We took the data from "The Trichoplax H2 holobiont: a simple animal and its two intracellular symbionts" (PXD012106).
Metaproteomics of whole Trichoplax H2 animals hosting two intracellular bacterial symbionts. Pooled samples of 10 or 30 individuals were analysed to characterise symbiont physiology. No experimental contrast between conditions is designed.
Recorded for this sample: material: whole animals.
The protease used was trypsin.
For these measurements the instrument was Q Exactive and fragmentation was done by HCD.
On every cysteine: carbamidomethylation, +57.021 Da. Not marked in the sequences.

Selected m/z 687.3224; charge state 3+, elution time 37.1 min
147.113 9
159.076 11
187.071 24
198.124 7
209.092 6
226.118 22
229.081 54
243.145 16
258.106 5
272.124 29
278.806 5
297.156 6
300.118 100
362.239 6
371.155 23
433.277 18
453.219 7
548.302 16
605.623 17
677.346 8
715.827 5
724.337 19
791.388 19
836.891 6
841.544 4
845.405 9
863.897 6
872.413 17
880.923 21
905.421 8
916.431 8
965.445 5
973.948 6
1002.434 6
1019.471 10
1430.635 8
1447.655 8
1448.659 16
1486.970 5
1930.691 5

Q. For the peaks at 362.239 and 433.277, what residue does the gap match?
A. Taking the difference yields 71.038, in agreement with alanine (A), residue mass 71.037.

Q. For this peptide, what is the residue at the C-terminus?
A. The residue is lysine (K).

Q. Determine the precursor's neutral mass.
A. 2058.945 Da = 3 × (m/z − 1.00728).

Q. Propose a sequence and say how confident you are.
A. [Acetyl]-ADAANKPTTENNNEDASKK [very high]

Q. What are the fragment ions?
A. 147.113 [y1] | 159.076 [internal AS] | 187.071 [internal DA] | 229.081 [b2] | 243.145 [internal NK] | 258.106 [internal DAA] | 272.124 [a3] | 300.118 [b3] | 362.239 [y3] | 371.155 [b4] | 433.277 [y4] | 453.219 [y8++] | 548.302 [y5] | 677.346 [y6] | 715.827 [y13-NH3++] | 724.337 [y13++] | 791.388 [y7] | 836.891 [y15-NH3++] | 845.405 [y15++] | 872.413 [y16-NH3++] | 880.923 [y16++] | 905.421 [y8] | 916.431 [y17++] | 965.445 [y18-NH3++] | 973.948 [y18++] | 1019.471 [y9] | 1430.635 [y13-NH3] | 1447.655 [y13]

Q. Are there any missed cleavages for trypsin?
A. Cleavage was missed after K18, for a total of 1.

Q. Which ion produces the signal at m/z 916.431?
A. For m/z 916.431, the assignment is y17++: the last 17 residues (AANKPTTENNNEDASKK), charge 2+.

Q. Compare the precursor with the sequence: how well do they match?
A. m/z (calc) = 687.3224; error = 0.0 ppm.